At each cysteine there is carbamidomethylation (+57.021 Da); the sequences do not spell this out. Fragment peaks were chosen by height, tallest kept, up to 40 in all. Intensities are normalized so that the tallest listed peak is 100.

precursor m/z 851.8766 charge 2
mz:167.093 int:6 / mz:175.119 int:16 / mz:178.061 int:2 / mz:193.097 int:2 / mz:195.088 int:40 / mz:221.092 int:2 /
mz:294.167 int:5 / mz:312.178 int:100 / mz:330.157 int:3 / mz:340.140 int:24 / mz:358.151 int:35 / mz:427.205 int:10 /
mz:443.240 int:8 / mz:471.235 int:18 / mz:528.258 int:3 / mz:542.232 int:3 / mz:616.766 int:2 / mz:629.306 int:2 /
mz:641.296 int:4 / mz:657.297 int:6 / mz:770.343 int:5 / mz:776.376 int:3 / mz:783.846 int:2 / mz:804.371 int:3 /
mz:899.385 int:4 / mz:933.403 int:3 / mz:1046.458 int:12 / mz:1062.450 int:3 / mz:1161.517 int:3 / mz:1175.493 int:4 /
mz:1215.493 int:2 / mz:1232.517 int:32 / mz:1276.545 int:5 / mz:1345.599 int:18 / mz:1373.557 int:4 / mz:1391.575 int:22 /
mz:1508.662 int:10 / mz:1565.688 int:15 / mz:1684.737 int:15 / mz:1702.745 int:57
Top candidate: HGYIGEFEEVDDHR (prob. 0.99)
PTMs: none | Explained intensity: 96% | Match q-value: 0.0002 | Protein match: 40S ribosomal protein S22 (BJF96_g9970, A0A2J8EPX8) | Protein's organism: Verticillium dahliae
Ion assignments:
167.093	a2
175.119	y1
193.097	int GY-28
195.088	b2
221.092	int GY
294.167	y2-18
312.178	y2
330.157	a3
340.140	b3-18
358.151	b3
427.205	y3
443.240	a4
471.235	b4
528.258	b5
542.232	y4
616.766	y10(2+)
629.306	a6
641.296	y5
657.297	b6
770.343	y6
776.376	a7
804.371	b7
899.385	y7
933.403	b8
1046.458	y8
1062.450	b9
1161.517	b10
1175.493	y9
1215.493	y10-17
1232.517	y10
1276.545	b11
1345.599	y11
1373.557	b12-18
1391.575	b12
1508.662	y12
1565.688	y13
1702.745	precursor

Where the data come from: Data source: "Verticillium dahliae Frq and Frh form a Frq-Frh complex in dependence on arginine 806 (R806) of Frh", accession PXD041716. Origin (species): Verticillium dahliae JR2. The sample was digested using trypsin. The instrument in this experiment was Q Exactive HF. The peak lists were processed by MaxQuant, which moves fragments of known charge to their 1+ m/z.